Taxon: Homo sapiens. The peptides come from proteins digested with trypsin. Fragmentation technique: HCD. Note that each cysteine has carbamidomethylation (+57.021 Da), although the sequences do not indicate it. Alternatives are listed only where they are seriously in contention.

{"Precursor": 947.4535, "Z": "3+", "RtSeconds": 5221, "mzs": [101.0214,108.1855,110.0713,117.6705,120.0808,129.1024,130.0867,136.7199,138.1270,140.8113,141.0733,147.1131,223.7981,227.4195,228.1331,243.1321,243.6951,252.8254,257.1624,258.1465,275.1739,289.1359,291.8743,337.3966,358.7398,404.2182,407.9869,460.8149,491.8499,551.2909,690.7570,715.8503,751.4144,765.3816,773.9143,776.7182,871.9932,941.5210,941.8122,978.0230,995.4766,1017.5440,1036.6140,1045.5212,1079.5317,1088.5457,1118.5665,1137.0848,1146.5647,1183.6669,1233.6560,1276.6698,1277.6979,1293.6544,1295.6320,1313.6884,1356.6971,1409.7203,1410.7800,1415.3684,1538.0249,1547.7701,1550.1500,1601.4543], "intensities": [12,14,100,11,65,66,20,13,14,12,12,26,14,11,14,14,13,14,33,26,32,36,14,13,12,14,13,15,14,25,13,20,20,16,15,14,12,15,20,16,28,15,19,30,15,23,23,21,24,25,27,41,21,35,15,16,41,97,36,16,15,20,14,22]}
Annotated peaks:
147.1131  y1
275.1739  y2
404.2182  y3
551.2909  y4
751.4144  y6
1409.7203  y11
289.1359  b2
129.1024  y1-H2O
130.0867  y1-NH3
257.1624  y2-H2O
258.1465  y2-NH3
1295.6320  y10-NH3
765.3816  y12-NH3^2
1045.5212  y17-H2O^2
110.0713  H immonium
120.0808  F immonium
First choice: KCSLDQLDDAFHPEWFVSLFEQK picked at isotope +1
Probability correct: 0.90
Molecular formula: C130H187N31O39S
Calculated mass: 2838.3323 Da
Cleavages seen: 7 of 22
From protein: Dysferlin (DYSF, O75923)
Observed mass: 2839.339 Da (M+1 peak)
Residues whose order the peaks leave open: K1-C2, S3-H12, P13-V17, S18-L19